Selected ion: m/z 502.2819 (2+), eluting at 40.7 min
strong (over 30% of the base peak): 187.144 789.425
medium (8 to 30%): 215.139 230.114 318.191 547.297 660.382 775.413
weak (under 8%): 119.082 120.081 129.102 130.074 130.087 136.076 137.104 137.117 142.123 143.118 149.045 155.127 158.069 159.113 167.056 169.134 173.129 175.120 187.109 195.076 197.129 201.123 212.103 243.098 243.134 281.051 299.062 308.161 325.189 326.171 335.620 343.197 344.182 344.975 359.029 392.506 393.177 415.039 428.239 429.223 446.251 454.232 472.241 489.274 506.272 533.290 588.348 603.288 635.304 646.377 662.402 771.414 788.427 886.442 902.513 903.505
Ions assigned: 155.127 y(1) +K[Label:13C(6)15N(2)], 318.191 y(2) +Y, 446.251 y(3) +Q, 547.297 y(4) +T, 660.382 y(5) +L, 789.425 y(6) +E, 902.513 y(7) +L, 215.139 b(2) +TL, 344.182 b(3) +E, 137.117 y(1)-H2O, 428.239 y(3)-H2O, 429.223 y(3)-NH3, 771.414 y(6)-H2O, 197.129 b(2)-H2O, 326.171 b(3)-H2O, 187.144 a(2), 212.103 int TQ-H2O, 230.114 int TQ, 243.134 int LE, 325.189 int LTQ-H2O, 343.197 int LTQ, 393.177 int TQY, 472.241 int ELTQ, 136.076 imm(Y)
Candidate peptides: {"TLELTQYK[Label:13C(6)15N(2)]": "firm"}
PTMs: a heavy SILAC label on K8 | Monoisotopic mass: 1002.5477 Da | Error: +1.5 ppm | Backbone bonds with an ion: 7 of 7 | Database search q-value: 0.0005 | Taxon: Homo sapiens | Observed mass: 1002.549 Da | Residues whose order the peaks leave open: none

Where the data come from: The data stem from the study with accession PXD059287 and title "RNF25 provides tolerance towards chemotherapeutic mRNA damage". The sample comes from Homo sapiens. Conditions of this sample: strain: HAP1; material: cells; dose: 5 µM; time: 4 hours; extract: diGly (ubiquitin remnant) peptide enrichment. Digested with trypsin. Acquisition: HCD on Q Exactive Plus.